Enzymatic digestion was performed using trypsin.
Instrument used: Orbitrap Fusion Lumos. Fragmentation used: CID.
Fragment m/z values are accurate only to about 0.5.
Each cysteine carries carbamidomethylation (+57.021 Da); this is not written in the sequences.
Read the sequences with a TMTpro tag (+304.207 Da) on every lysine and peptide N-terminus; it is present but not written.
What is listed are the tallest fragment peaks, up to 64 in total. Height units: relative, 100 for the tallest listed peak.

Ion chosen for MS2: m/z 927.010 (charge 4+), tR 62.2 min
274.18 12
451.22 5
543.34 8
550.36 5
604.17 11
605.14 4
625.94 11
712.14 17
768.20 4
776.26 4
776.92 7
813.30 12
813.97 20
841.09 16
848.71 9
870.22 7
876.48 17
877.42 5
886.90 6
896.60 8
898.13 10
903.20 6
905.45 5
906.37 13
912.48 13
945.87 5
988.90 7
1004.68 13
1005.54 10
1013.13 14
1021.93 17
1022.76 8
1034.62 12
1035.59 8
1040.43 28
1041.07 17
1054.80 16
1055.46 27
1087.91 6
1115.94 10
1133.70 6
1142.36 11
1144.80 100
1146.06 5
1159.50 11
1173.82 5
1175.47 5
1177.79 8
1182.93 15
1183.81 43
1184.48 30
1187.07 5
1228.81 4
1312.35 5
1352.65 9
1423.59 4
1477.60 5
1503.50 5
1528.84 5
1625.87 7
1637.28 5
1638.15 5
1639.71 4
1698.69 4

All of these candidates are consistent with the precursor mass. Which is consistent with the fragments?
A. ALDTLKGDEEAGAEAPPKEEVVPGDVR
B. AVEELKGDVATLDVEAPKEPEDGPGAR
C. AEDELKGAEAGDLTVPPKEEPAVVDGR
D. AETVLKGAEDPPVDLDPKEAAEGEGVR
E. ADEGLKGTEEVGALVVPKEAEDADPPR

A

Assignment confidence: confident
Fragment assignments:
274.18  y2
543.34  y5
1528.84  y11
1625.87  y12
1013.13  y17 2+
1142.36  y19 2+
1034.62  y24 3+
604.17  b3
625.94  b6 2+
712.14  b8 2+
841.09  b10 2+
876.48  b11 2+
1040.43  b15 2+
1021.93  b21 3+
1144.80  b25 3+
1177.79  b26 3+
813.30  y21-H2O 3+ or y12 2+
605.14  b3 isotope